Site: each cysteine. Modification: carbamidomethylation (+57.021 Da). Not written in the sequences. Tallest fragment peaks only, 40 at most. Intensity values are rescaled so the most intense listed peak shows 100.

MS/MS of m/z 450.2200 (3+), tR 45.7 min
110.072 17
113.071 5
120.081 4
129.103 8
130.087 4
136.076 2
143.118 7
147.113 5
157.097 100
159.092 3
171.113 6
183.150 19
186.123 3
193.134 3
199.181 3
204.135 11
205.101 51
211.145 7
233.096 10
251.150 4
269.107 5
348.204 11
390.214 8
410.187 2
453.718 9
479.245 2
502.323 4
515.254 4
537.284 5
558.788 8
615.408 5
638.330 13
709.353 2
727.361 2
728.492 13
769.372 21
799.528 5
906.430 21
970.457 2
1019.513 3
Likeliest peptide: TMPLHMTFWGK
Confidence in the match: 90%
Other contenders: nothing close
Modifications: none; Chemical formula: C63H93N15O14S2; Theoretical neutral mass: 1347.6468 Da; Precursor error: -6.4 ppm; Backbone bonds with an ion: 9 of 10; Species: Homo sapiens; Observed mass: 1347.638 Da
Ions assigned: a2 (205.101), y6 (769.372), y7 (906.430), int PL-CO (183.150), imm H (110.072), y5 (638.330), y2 (204.135), int PLH (348.204), b2 (233.096), y7^2+ (453.718), y9^2+ (558.788), y3 (390.214), y1-H2O (129.103), int PL (211.145), y1 (147.113), int HM (269.107), y4 (537.284), y1-NH3 (130.087), int LH (251.150), imm F (120.081), y8 (1019.513), y2-H2O (186.123), imm W (159.092), int PLHMTF (727.361), int MPLH (479.245)

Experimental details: The sample material stems from Homo sapiens. Tandem mass spectra were obtained by HCD.